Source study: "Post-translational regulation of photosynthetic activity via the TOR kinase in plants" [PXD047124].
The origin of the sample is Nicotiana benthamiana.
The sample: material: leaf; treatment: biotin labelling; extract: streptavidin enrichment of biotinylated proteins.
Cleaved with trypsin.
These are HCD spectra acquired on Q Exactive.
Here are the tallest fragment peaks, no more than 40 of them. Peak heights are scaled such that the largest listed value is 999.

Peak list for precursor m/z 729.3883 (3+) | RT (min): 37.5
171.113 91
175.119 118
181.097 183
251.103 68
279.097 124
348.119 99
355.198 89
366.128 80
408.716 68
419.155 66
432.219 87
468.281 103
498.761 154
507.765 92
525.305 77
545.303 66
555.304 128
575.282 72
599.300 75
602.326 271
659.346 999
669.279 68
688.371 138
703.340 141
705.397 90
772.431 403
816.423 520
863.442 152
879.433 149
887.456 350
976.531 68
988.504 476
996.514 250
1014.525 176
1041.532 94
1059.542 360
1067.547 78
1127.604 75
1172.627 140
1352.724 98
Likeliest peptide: IPSAVGYQPTLATDLGGLQER
ID confidence: firm, 98%
PTMs: none | Elemental formula: C96H156N26O32 | Bonds covered: 14 of 20 | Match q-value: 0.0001 | Precursor neutral mass: 2185.143 Da | Stretches of unproven order: I1-V5, P9-T10, Q19-E20
What each peak is: y1 (175.119); y3 (432.219); y4 (545.303); y5 (602.326); y6 (659.346); y7 (772.431); y8 (887.456); y9 (988.504); y10 (1059.542); y11 (1172.627); b5 (468.281); b6 (525.305); b7 (688.371); b8 (816.423); b10 (1014.525); b11 (1127.604); y10-18 (1041.532); y13-18 (1352.724); b10-18 (996.514); internal AV (171.113); internal PSAV (355.198); internal PSAVGY (575.282); internal PTLATD (599.300)